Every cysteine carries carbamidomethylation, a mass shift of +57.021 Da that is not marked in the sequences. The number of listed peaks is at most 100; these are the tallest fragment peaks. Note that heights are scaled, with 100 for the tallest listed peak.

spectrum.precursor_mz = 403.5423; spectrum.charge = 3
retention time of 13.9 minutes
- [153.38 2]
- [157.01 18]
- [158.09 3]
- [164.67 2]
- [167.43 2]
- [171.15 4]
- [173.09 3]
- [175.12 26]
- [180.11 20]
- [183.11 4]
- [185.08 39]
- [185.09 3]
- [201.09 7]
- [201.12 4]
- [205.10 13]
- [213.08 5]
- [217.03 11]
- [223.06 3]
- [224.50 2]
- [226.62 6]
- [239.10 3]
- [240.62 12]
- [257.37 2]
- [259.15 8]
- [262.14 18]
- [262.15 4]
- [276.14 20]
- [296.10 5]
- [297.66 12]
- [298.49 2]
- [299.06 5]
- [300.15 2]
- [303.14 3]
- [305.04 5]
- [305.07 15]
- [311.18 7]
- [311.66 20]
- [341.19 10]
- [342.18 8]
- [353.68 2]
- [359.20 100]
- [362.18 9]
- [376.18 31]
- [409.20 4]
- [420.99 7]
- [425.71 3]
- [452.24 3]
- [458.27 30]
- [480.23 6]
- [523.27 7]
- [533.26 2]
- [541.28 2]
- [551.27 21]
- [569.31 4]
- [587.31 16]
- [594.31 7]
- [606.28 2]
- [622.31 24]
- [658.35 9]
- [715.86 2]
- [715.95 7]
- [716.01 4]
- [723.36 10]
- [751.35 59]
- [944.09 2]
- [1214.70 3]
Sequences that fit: {"HRDAAAEVPSR": "very strong, 99%"}
Mods: none | Chemical formula: C49H81N19O17 | Precursor mass error: -0.6 ppm | Explained intensity: 68% | Organism: Mus musculus | Order not fixed by the main ion series: H1-D3
Matched peaks: 158.09 [y1-NH3]; 173.09 [internal-AE-CO]; 175.12 [y1]; 180.11 [y3^2]; 185.09 [internal-PS]; 201.09 [internal-AE]; 205.10 [b3^2]; 240.62 [b4^2]; 262.15 [y2]; 276.14 [b5^2]; 300.15 [internal-AEV]; 303.14 [b6-NH3^2]; 311.66 [b6^2]; 341.19 [y3-H2O]; 342.18 [y3-NH3]; 359.20 [y3]; 376.18 [b7^2]; 409.20 [b3]; 425.71 [b8^2]; 452.24 [a4]; 458.27 [y4]; 480.23 [b4]; 523.27 [a5]; 533.26 [b5-H2O]; 551.27 [b5]; 569.31 [y5-H2O]; 587.31 [y5]; 594.31 [a6]; 622.31 [b6]; 658.35 [y6]; 723.36 [a7]; 751.35 [b7]

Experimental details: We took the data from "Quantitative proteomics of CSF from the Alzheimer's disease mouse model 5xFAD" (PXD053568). This one is from Mus musculus. Experimental condition: material: cerebrospinal fluid. The peptides come from proteins digested with trypsin. How were the spectra acquired? On Q Exactive HF, using HCD.